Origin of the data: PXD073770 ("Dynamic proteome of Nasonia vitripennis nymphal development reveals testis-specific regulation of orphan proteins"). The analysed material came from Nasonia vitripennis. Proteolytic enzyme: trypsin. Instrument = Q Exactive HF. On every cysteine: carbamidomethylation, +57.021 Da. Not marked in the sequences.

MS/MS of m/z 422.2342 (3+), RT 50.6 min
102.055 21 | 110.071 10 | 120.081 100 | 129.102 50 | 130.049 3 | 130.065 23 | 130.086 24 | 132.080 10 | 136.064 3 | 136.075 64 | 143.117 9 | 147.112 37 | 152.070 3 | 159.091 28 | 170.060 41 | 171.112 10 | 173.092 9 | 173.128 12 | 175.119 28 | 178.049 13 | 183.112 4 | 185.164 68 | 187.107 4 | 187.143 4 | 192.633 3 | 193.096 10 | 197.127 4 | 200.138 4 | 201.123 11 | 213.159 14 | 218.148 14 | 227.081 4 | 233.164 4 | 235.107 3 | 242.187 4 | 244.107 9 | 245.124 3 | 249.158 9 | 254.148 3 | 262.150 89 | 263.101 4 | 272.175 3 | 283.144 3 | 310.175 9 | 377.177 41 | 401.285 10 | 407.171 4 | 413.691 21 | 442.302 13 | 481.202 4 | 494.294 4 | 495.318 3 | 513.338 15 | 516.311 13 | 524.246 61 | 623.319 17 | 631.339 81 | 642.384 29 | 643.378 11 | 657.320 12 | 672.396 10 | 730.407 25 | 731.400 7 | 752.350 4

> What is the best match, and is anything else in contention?
KLTVAEVFDSR [99%]

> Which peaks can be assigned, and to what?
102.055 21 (imm. E) | 110.071 10 (n/a) | 120.081 100 (imm. F) | 129.102 50 (n/a) | 130.049 3 (n/a) | 130.065 23 (n/a) | 130.086 24 (n/a) | 132.080 10 (n/a) | 136.064 3 (n/a) | 136.075 64 (n/a) | 143.117 9 (n/a) | 147.112 37 (n/a) | 152.070 3 (n/a) | 159.091 28 (n/a) | 170.060 41 (n/a) | 171.112 10 (n/a) | 173.092 9 (n/a) | 173.128 12 (n/a) | 175.119 28 (y1) | 178.049 13 (n/a) | 183.112 4 (n/a) | 185.164 68 (n/a) | 187.107 4 (n/a) | 187.143 4 (n/a) | 192.633 3 (n/a) | 193.096 10 (n/a) | 197.127 4 (n/a) | 200.138 4 (n/a) | 201.123 11 (n/a) | 213.159 14 (n/a) | 218.148 14 (n/a) | 227.081 4 (n/a) | 233.164 4 (n/a) | 235.107 3 (n/a) | 242.187 4 (b2) | 244.107 9 (n/a) | 245.124 3 (y2-NH3) | 249.158 9 (n/a) | 254.148 3 (n/a) | 262.150 89 (y2) | 263.101 4 (n/a) | 272.175 3 (n/a) | 283.144 3 (n/a) | 310.175 9 (n/a) | 377.177 41 (y3) | 401.285 10 (n/a) | 407.171 4 (n/a) | 413.691 21 (n/a) | 442.302 13 (b4) | 481.202 4 (n/a) | 494.294 4 (n/a) | 495.318 3 (n/a) | 513.338 15 (b5) | 516.311 13 (n/a) | 524.246 61 (y4) | 623.319 17 (y5) | 631.339 81 (n/a) | 642.384 29 (b6) | 643.378 11 (n/a) | 657.320 12 (n/a) | 672.396 10 (n/a) | 730.407 25 (n/a) | 731.400 7 (n/a) | 752.350 4 (y6)
Probable co-eluting peptide: LVDDLIR, charge 2, m/z 422.25; its peaks: b2 (213.16); y3 (401.29); y4 (516.31); y5 (631.34); y6 (730.41)